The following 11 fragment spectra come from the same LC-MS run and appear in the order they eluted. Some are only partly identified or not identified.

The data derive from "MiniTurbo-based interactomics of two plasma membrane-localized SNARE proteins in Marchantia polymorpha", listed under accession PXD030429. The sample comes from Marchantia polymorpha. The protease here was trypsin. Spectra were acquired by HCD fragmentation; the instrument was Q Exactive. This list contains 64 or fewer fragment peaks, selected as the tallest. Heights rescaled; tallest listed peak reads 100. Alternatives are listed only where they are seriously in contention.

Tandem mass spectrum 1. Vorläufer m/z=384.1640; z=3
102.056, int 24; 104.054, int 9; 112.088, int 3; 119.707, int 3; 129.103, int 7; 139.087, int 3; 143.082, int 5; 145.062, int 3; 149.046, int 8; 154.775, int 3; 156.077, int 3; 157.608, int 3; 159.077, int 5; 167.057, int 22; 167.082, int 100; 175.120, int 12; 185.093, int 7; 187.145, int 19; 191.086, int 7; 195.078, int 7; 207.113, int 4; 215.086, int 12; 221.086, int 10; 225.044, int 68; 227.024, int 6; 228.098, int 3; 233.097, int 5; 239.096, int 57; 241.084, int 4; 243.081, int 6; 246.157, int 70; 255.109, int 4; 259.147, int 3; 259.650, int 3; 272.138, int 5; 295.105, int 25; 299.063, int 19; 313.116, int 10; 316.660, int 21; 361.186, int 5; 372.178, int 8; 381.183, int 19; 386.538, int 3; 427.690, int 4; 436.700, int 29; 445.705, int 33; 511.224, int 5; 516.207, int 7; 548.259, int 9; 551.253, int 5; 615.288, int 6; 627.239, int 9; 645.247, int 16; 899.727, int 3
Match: EMEEDRDAR
Confidence: 0.99
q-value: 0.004 | From protein: Myb-like domain-containing protein (AXG93_3205s1110, A0A176WQ85) | Neutral mass: 1149.470 Da
Assignments:
a1	102.056
immonium M	104.054
immonium R-NH3	112.088
y1	175.120
a2	233.097
b2-H2O	243.081
y2	246.157
y4++	259.147
y5++	316.660
y3	361.186
y6-H2O++	372.178
y6++	381.183
y7-H2O++	436.700
y7++	445.705
y8++	511.224
int. EDRD	516.207
y5-NH3	615.288

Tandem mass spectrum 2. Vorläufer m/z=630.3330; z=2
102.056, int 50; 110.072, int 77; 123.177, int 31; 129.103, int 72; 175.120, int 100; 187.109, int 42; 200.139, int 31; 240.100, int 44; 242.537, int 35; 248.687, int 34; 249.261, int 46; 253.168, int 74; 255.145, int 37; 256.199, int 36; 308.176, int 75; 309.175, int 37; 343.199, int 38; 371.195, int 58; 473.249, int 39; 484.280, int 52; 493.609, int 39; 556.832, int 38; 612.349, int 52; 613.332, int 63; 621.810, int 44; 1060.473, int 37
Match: unidentified
Neutral mass: 1258.651 Da

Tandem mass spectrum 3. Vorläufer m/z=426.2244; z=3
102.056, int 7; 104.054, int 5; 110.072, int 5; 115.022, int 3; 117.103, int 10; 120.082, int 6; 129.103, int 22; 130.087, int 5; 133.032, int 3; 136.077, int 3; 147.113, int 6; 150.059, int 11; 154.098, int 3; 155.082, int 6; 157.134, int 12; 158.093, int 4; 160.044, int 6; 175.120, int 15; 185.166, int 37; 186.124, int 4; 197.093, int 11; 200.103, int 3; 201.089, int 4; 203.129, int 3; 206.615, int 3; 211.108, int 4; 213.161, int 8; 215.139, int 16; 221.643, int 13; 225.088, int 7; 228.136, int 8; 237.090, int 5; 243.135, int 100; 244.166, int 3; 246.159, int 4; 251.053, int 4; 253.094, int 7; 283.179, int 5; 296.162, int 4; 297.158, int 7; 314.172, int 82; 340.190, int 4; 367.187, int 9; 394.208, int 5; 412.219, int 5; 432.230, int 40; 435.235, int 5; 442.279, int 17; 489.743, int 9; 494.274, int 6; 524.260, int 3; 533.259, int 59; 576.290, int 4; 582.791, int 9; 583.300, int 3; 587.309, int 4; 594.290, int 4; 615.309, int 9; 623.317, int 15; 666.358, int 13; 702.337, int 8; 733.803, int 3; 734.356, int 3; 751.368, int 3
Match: unassigned
Neutral mass: 1275.651 Da

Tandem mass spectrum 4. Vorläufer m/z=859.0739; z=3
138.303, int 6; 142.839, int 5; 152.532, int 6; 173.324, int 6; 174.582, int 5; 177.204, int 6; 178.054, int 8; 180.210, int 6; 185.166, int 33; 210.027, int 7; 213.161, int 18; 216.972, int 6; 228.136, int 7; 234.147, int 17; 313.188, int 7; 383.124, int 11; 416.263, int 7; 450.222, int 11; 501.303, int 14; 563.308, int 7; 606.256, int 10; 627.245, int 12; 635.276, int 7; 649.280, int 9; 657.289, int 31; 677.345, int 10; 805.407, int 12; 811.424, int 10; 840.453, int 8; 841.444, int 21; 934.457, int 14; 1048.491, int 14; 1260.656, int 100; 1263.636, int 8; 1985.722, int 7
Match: unknown
Neutral mass: 2574.200 Da

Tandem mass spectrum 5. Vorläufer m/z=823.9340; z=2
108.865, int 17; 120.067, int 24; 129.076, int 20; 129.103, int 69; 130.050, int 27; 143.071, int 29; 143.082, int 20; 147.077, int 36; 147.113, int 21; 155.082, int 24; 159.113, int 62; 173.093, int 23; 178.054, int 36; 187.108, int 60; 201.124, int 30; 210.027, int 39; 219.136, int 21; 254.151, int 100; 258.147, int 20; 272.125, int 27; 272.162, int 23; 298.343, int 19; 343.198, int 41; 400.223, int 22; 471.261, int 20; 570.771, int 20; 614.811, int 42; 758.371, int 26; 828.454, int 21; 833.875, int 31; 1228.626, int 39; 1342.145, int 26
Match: unidentified
Neutral mass: 1645.853 Da

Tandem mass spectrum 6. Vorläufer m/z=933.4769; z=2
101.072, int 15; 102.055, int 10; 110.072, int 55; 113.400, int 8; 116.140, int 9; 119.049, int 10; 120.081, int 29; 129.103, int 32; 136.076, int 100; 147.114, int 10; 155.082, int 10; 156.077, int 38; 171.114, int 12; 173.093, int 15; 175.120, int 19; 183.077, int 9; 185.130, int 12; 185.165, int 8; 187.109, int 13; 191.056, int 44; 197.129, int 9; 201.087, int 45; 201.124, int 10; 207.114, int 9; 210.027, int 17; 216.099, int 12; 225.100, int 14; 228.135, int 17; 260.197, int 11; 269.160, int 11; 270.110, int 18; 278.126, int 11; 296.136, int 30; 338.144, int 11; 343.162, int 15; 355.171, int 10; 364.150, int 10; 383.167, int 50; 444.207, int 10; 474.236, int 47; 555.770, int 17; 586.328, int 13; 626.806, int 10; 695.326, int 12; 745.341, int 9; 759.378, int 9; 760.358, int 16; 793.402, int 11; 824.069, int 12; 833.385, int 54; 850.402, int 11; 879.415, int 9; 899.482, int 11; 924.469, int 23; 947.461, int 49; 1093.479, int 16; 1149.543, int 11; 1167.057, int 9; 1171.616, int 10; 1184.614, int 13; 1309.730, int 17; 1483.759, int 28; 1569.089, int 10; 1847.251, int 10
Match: no reliable match
Neutral mass: 1864.939 Da

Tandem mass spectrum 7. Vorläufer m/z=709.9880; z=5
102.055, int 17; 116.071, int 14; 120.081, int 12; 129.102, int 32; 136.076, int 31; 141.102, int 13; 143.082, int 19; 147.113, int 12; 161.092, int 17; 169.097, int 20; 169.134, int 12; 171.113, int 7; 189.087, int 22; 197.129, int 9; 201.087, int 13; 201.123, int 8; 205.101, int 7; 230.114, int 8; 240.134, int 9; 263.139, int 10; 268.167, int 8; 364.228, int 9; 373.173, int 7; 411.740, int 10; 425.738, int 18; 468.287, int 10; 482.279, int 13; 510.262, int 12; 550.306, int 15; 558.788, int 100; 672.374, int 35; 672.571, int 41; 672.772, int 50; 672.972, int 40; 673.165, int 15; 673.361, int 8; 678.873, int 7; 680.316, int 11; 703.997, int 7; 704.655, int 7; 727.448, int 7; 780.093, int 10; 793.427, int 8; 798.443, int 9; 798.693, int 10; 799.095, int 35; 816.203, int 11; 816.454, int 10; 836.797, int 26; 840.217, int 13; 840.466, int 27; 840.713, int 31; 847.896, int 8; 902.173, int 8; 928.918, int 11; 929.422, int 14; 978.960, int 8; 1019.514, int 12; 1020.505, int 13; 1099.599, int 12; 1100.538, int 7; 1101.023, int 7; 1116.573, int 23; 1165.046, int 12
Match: STPAVEKEPVLGGGLELIRQDEKPEINVSELAK
Confidence: 0.90
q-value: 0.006 | Neutral mass: 3544.904 Da
Assignments:
immonium E	102.055
y1-H2O	129.102
y1	147.113
a2	161.092
b2	189.087
y2-NH3	201.123
y10++	550.306
y31^5	672.374
y31^5 isotope	672.571
y31^5 2nd isotope	672.772
y31^5 3rd isotope	672.972
y12++	678.873
y21+++	780.093
y22+++	799.095
b23+++	816.454
y23+++	836.797
y25+++	902.173
y10	1099.599

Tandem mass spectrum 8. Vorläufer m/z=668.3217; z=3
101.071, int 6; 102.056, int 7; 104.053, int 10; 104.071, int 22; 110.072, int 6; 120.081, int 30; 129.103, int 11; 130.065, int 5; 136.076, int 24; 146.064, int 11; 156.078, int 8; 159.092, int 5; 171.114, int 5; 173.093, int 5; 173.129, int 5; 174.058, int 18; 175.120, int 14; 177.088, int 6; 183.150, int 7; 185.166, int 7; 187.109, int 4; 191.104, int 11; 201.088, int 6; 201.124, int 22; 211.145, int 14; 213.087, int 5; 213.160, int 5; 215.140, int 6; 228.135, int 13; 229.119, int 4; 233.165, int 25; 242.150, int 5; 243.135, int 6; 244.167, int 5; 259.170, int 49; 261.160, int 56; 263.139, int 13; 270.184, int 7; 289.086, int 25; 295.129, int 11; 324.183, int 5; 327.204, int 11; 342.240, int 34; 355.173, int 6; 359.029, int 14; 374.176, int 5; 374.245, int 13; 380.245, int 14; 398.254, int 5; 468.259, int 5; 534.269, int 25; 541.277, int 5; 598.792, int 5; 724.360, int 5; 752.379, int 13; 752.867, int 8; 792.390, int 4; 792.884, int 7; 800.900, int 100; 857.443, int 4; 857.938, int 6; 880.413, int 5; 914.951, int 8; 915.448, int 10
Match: not identified
Neutral mass: 2001.943 Da

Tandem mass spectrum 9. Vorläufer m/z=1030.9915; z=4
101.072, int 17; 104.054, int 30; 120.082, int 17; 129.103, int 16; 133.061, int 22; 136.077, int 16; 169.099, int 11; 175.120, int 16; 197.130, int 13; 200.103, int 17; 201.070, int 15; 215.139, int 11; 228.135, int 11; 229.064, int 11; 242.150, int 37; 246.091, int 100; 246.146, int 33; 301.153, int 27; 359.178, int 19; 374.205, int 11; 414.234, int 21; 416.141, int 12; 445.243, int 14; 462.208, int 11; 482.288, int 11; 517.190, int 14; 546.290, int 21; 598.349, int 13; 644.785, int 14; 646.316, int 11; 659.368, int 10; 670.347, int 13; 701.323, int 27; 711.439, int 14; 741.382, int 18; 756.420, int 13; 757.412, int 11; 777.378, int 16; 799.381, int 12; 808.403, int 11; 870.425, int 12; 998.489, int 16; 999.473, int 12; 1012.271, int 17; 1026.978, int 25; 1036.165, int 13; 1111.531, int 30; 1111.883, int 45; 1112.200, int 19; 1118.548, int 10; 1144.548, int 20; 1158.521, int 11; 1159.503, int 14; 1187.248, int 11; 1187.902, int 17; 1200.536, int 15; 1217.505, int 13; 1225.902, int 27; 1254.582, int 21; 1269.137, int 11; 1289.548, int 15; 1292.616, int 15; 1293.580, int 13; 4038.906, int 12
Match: no reliable match
Neutral mass: 4119.937 Da

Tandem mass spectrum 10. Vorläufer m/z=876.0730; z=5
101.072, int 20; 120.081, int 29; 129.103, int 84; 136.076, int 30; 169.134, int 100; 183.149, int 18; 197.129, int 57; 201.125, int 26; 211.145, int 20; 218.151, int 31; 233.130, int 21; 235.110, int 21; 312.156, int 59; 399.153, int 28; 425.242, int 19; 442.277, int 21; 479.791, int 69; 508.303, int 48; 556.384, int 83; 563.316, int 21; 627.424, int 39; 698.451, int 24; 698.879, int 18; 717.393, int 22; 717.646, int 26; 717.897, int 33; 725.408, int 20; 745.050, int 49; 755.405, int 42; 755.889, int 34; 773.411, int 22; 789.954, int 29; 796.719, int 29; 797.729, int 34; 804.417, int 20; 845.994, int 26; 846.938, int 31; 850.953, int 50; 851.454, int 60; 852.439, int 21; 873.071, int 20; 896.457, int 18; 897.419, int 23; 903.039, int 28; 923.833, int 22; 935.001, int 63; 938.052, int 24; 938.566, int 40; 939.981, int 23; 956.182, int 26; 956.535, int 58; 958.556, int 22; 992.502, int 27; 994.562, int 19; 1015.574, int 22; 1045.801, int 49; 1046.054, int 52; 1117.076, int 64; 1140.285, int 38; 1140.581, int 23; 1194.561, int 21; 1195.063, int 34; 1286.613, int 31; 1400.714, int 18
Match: unknown
Neutral mass: 4375.329 Da

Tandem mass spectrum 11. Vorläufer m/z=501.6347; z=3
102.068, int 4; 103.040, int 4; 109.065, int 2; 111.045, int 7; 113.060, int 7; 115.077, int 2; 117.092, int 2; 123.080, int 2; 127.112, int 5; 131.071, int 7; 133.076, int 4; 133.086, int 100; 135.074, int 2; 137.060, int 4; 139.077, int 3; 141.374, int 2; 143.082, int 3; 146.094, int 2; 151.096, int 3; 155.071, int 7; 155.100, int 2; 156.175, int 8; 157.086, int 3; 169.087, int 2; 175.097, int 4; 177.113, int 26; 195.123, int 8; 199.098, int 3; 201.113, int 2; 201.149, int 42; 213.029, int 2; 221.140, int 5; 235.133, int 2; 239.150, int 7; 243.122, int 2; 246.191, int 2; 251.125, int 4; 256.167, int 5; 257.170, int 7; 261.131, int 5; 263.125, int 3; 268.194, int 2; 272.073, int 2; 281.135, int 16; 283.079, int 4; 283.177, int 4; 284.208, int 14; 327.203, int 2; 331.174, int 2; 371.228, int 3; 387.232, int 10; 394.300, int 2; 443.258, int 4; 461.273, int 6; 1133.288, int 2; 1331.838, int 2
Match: no peptide assigned
Neutral mass: 1501.882 Da